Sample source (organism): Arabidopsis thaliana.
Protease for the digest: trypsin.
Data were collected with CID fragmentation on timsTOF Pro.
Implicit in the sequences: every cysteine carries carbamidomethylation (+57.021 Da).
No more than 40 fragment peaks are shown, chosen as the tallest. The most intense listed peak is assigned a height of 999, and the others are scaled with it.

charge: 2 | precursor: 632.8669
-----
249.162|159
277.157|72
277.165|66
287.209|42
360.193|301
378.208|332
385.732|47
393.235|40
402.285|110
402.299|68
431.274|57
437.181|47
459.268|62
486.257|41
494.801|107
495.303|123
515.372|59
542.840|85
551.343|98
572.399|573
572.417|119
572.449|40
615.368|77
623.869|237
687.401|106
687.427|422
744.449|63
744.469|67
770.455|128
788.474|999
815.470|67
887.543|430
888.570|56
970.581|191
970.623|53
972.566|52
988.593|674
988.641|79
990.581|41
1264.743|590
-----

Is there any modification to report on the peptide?
No modification to report.

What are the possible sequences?
YLTVTDGLVKR, probability 99%

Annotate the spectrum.
| m/z | ion |
|---|---|
| 249.162 | a2+ |
| 277.157 | b2+ |
| 360.193 | b3-H2O+ |
| 378.208 | b3+ |
| 385.732 | y7-H2O++ |
| 402.285 | y3+ |
| 459.268 | b4-H2O+ |
| 494.801 | y9++ |
| 495.303 | y9++ M+1 |
| 515.372 | y4+ |
| 551.343 | y10++ |
| 572.399 | y5+ |
| 623.869 | prec-H2O++ |
| 687.427 | y6+ |
| 770.455 | y7-H2O+ |
| 788.474 | y7+ |
| 887.543 | y8+ |
| 970.581 | y9-H2O+ |
| 988.593 | y9+ |
| 1264.743 | prec+ |

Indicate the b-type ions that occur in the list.
b2 and b3.